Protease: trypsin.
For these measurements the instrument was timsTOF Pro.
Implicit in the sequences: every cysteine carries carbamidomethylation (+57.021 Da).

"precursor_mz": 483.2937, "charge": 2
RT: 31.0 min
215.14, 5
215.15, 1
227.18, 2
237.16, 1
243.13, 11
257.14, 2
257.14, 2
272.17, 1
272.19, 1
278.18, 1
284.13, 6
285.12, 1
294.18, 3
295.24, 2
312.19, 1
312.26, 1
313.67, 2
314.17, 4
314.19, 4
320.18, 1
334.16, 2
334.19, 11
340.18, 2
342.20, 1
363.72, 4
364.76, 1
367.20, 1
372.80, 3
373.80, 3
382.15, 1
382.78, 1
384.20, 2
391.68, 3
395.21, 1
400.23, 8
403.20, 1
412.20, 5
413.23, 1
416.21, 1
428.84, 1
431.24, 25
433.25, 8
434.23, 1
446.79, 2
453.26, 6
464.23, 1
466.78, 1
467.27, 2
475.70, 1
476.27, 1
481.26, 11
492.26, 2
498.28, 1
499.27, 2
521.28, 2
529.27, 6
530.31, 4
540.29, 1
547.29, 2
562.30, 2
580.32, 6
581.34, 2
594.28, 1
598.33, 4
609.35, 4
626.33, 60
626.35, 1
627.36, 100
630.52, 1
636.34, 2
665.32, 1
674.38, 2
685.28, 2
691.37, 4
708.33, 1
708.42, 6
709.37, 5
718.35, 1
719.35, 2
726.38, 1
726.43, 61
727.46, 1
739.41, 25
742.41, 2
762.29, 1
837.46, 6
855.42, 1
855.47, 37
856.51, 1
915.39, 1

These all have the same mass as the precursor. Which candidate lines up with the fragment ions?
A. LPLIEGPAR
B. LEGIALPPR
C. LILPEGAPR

Best fit: C

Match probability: 98%
Ion assignments: b2 at 227.18 | y2 at 272.17 | y6^2+ at 313.67 | y4 at 400.23 | y5 at 529.27 | y6 at 626.33 | y7 at 739.41